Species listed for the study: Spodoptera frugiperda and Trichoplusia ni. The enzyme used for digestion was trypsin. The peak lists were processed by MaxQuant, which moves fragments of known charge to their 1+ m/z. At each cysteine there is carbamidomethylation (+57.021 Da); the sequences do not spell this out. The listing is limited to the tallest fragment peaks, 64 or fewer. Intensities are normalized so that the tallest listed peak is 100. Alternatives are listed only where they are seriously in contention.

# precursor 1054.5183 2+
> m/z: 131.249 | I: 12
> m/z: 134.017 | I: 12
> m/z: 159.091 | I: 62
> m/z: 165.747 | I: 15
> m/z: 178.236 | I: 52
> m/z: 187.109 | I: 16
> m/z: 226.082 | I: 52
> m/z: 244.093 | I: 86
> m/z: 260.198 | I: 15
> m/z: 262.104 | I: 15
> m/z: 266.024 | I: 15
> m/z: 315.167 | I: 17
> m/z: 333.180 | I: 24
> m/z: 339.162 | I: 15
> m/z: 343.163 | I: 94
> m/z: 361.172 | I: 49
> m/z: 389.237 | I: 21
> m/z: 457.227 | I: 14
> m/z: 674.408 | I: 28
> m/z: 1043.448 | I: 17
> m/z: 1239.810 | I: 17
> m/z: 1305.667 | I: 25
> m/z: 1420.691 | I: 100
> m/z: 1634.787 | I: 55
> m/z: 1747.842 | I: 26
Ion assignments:
260.198 → y2 +IK
389.237 → y3 +E
674.408 → y6 +TAL
1305.667 → y12
1420.691 → y13 +D
1634.787 → y15 +DV
1747.842 → y16 +I
262.104 → b3 +SSS
361.172 → b4 +V
244.093 → b3-H2O
343.163 → b4-H2O
333.180 → a4
187.109 → int(SV)
Leading candidate: SSSVIDVDSDNESVTALEIK [high]
Calculated monoisotopic mass: 2107.0168 Da; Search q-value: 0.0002; Protein match: RNA helicase (LOC113504108, A0A7E5WMR1); Precursor neutral mass: 2107.022 Da